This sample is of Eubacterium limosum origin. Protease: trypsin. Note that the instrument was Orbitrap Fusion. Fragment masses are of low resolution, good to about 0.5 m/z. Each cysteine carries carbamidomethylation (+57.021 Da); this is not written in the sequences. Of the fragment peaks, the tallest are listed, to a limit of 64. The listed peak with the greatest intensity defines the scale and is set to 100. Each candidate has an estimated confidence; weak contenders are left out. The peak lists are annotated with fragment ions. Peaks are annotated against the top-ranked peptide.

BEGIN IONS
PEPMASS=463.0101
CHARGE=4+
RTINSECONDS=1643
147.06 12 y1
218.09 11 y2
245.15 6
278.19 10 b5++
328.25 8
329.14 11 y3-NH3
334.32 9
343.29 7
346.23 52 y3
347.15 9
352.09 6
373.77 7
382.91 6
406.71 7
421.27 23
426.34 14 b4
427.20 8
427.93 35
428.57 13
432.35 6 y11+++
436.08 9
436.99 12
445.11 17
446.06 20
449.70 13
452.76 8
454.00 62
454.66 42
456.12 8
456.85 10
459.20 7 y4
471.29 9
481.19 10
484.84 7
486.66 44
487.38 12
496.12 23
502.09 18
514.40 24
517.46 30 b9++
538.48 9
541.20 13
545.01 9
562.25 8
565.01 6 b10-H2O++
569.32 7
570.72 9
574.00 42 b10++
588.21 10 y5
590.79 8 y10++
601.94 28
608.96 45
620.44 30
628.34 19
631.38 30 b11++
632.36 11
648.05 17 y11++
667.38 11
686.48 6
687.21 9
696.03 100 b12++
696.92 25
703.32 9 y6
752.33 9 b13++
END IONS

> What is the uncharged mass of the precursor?
Subtract 1.00728 from the m/z and multiply the result by 4: 1848.011 Da.

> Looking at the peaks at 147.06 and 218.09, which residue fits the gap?
Subtraction gives 71.03, which matches the residue mass of alanine (A) (71.04).

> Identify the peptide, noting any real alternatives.
KLLAENQHVLDELQAK
How sure: very high
Alternatives: -